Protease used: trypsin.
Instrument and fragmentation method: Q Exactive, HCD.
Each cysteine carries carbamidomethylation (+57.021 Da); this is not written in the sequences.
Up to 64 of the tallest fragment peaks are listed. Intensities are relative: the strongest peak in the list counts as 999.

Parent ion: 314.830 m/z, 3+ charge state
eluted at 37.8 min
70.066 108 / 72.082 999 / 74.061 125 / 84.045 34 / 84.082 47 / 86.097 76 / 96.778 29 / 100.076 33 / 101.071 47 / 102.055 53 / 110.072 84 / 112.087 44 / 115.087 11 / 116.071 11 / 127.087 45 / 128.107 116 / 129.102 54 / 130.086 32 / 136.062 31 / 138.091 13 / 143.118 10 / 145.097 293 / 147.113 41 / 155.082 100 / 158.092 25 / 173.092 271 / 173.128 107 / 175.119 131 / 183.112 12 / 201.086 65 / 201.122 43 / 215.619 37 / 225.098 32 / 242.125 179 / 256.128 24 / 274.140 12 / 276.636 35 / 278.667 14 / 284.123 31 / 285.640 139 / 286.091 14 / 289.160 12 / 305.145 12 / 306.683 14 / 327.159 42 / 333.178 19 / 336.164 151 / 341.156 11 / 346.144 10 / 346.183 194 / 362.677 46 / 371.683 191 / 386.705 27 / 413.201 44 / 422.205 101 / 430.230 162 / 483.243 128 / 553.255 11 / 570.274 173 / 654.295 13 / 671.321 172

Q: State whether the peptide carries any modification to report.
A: Modifications to report: none.

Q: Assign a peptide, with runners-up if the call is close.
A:
1. VTATSHGNR	0.99

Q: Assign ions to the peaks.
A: imm V 72.082; imm T 74.061; imm H 110.072; imm R-NH3 112.087; int. TA-CO 145.097; int. TA-H2O 155.082; y1-NH3 158.092; int. TA 173.092; a2 173.128; y1 175.119; b2-H2O 183.112; b2 201.122; int. SH 225.098; y4²⁺ 242.125; int. TAT-H2O 256.128; int. TAT 274.140; y5-H2O²⁺ 276.636; y5²⁺ 285.640; y2 289.160; y6-H2O²⁺ 327.159; y6²⁺ 336.164; y3 346.183; y7-H2O²⁺ 362.677; y7²⁺ 371.683; y8-H2O²⁺ 413.201; y8²⁺ 422.205; y4 483.243; y5 570.274; y6-NH3 654.295; y6 671.321

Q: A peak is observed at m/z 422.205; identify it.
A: Peak at m/z 422.205, assigned y8²⁺: the last 8 residues (TATSHGNR), charge 2+.